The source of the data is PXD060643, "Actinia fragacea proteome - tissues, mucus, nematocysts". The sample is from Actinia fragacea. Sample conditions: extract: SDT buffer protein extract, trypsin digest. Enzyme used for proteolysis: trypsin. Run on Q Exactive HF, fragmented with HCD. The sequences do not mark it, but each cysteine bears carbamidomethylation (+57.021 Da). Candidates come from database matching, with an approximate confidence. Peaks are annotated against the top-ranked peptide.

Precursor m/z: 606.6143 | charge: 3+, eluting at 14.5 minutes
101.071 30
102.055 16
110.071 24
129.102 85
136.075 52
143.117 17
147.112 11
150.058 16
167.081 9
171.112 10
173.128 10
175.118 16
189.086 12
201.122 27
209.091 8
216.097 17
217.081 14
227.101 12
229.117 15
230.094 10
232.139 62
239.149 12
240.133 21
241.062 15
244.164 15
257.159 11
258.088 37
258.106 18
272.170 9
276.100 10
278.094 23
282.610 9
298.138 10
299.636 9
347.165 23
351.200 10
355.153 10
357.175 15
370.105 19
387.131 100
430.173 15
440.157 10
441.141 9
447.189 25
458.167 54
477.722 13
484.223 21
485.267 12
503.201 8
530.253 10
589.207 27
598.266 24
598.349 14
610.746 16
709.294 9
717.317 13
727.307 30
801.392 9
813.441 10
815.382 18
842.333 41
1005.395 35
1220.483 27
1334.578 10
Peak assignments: y1 +R (175.12), y2 +G (232.14), y3 +D (347.17), y4 +H (484.22), y5 +N (598.27), y5(2+) (299.64), y6 +E (727.31), y7 +D (842.33), y8 +Y (1005.40), y8(2+) (503.20), y10 +SQ (1220.48), y10(2+) (610.75), b2 +KQ (257.16), b4 +EV (485.27), b5 +L (598.35), b7 +SQ (813.44), y6-18 (709.29), y6-18(2+) (355.15), b2-18 (239.15), b2-17 (240.13), int. QEV (357.18), immonium Q (101.07), immonium E (102.06), immonium H (110.07), immonium Y (136.08)
Likeliest peptide: KQEVLSQYDENHDGR
Est. probability: 99%
Chemical formula: C75H116N24O29 | Calculated mass: 1816.8340 Da | Mass error: -7.1 ppm | Share of listed intensity explained: 42% | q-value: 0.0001 | Protein: Calbindin-32-like isoform X1 (LOC116306424, A0A6P8J2P9) | Residues: 61-75 | Measured neutral mass: 1816.821 Da